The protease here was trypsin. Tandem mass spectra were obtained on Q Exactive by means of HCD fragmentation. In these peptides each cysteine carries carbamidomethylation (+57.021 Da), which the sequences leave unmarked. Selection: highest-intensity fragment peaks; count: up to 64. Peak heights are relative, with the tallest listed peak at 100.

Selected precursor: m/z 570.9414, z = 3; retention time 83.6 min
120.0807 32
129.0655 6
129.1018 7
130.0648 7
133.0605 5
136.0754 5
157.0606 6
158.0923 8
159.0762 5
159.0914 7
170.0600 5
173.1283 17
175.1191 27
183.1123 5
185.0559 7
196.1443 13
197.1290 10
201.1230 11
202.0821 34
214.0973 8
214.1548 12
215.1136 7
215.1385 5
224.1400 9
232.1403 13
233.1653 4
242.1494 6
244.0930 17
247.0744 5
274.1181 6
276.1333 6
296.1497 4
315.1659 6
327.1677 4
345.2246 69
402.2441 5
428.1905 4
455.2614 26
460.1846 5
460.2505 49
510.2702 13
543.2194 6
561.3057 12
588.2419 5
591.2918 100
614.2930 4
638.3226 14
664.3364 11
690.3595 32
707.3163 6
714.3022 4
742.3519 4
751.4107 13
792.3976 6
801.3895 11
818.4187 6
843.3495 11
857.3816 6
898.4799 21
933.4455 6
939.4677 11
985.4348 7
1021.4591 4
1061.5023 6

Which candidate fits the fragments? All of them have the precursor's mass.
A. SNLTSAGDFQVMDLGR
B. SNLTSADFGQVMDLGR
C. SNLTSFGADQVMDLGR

C = SNLTSFGADQVMDLGR. Ion matches (b and y): 11 for A, 11 for B and 13 for C.

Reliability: 0.99
Fragment ions: 175.1191 y(1) | 232.1403 y(2) | 345.2246 y(3) | 460.2505 y(4) | 591.2918 y(5) | 296.1497 y(5)²⁺ | 690.3595 y(6) | 818.4187 y(7) | 933.4455 y(8) | 1061.5023 y(10) | 202.0821 b(2) | 315.1659 b(3) | 1021.4591 b(10) | 158.0923 y(1)-NH3 | 215.1136 y(2)-NH3 | 801.3895 y(7)-NH3 | 185.0559 b(2)-NH3 | 129.0655 int(GA) | 197.1290 int(LT-H2O) | 215.1385 int(LT) | 244.0930 int(DQ) | 247.0744 int(MD) | 276.1333 int(FGA) | 120.0807 imm. F